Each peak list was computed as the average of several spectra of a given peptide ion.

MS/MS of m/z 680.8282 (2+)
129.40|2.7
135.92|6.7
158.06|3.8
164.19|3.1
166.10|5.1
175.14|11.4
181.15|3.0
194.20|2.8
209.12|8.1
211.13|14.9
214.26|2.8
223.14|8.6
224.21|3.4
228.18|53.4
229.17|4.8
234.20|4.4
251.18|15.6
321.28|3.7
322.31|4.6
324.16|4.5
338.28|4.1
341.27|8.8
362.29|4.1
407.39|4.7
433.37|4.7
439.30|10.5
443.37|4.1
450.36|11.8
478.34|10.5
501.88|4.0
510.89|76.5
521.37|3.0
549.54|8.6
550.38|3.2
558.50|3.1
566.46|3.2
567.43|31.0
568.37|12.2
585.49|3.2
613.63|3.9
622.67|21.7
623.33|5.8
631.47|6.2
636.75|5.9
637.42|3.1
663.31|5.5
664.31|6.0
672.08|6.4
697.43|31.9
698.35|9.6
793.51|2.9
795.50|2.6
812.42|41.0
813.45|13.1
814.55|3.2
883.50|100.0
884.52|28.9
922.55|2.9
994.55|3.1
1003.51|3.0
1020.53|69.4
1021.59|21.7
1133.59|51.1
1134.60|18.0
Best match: VQLHADEETYR (prob. 99%)
Modifications: none
Calculated monoisotopic mass: 1359.6419 Da
Share of listed intensity explained: 80%
Bond coverage: 10 of 10
Peak assignments: 175.14 = y1, 211.13 = b2-NH3, 228.18 = b2, 321.28 = y2-NH3, 324.16 = b3-NH3, 338.28 = y2, 341.27 = b3, 439.30 = y3, 450.36 = a4, 478.34 = b4, 510.89 = y8(2+), 521.37 = a5, 549.54 = b5, 567.43 = y9(2+), 568.37 = y4, 631.47 = y10(2+), 664.31 = b6, 672.08 = precursor-H2O(2+), 697.43 = y5, 698.35 = y5 iso1, 793.51 = b7, 812.42 = y6, 813.45 = y6 iso1, 883.50 = y7, 884.52 = y7 iso1, 922.55 = b8, 1003.51 = y8-NH3, 1020.53 = y8, 1021.59 = y8 iso1, 1133.59 = y9, 1134.60 = y9 iso1

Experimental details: This sample is of Zea mays origin. Ion dissociation was performed by HCD. Fragment m/z values are accurate only to about 0.5.